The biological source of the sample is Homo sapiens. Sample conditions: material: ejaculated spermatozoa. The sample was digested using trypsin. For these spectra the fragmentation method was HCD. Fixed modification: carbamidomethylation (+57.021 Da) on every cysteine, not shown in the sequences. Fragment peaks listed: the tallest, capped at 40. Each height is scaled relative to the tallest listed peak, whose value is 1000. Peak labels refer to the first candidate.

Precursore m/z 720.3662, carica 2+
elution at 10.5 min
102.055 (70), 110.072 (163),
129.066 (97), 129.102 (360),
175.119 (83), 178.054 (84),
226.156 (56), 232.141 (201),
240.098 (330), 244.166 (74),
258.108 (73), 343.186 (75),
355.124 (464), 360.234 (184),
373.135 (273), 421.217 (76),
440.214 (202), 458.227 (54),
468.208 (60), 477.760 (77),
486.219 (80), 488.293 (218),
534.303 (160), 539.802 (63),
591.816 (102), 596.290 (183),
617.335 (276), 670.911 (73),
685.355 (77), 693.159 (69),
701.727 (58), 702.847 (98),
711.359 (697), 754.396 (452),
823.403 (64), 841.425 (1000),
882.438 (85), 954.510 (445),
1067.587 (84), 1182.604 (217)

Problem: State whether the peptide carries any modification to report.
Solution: No modifications to list.

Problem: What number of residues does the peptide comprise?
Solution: Residue count: 12.

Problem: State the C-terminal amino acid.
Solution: R, that is, arginine.

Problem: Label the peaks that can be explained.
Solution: 175.119 y1, 232.141 y2, 360.234 y3, 488.293 y4, 617.335 y5, 754.396 y6, 841.425 y7, 421.217 y7^2+, 954.510 y8, 477.760 y8^2+, 1067.587 y9, 534.303 y9^2+, 591.816 y10^2+, 258.108 b2, 373.135 b3, 486.219 b4, 823.403 b7, 240.098 b2-H2O, 355.124 b3-H2O, 468.208 b4-H2O, 596.290 b10-NH3^2+, 102.055 a1, 458.227 a4, 711.359 precursor-H2O^2+, 110.072 immonium H

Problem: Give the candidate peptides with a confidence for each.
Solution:
1. EQDLLSHEQKGR - secure, 99%

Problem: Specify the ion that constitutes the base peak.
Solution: Ion y7 is the peak at m/z 841.425: the last 7 residues (SHEQKGR), charge 1+.

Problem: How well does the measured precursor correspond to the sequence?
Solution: Error in ppm: +1.0 (calculated m/z 720.3655).

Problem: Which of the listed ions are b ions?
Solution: b2, b3, b4 and b7.